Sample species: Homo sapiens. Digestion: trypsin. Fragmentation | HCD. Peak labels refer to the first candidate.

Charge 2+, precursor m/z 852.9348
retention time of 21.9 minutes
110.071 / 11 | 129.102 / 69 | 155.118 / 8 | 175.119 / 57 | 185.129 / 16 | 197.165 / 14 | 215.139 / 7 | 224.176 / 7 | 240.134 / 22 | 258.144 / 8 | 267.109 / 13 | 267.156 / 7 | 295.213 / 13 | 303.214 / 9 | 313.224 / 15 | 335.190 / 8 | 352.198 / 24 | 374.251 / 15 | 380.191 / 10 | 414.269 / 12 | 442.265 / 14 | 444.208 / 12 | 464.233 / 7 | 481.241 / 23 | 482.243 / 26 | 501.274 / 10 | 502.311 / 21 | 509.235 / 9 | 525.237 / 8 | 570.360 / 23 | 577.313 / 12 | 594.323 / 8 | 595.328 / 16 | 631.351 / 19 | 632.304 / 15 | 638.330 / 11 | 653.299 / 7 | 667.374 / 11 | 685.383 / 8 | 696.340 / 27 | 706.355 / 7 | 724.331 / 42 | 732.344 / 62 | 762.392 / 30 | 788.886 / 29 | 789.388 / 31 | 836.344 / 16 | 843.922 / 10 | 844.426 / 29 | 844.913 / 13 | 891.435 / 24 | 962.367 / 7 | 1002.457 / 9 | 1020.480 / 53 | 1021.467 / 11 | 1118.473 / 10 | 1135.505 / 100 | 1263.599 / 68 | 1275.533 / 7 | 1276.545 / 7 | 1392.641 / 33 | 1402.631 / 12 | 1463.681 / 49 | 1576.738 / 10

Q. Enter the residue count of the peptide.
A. 14 residues long.

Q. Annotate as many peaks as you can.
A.
  175.119 y1 +R
  303.214 y2 +K
  374.251 y3 +A
  502.311 y4 +Q
  631.351 y5 +E
  762.392 y6 +M
  891.435 y7 +E
  1020.480 y8 +E
  1135.505 y9 +D
  1263.599 y10 +K
  632.304 y10(2+)
  1392.641 y11 +E
  1463.681 y12 +A
  732.344 y12(2+)
  788.886 y13(2+) +L
  313.224 b3 +KLA
  442.265 b4 +E
  570.360 b5 +K
  685.383 b6 +D
  1118.473 y9-NH3
  224.176 b2-H2O
  295.213 b3-H2O
  667.374 b6-H2O
  414.269 a4
  843.922 precursor-H2O(2+)
  844.426 precursor-NH3(2+)
  185.129 int LA
  240.134 int EK-H2O
  258.144 int EK
  444.208 int AEKD
  789.388 y13(2+) M+1

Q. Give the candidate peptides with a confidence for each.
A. KLAEKDEEMEQAKR
Confidence in the match: 0.99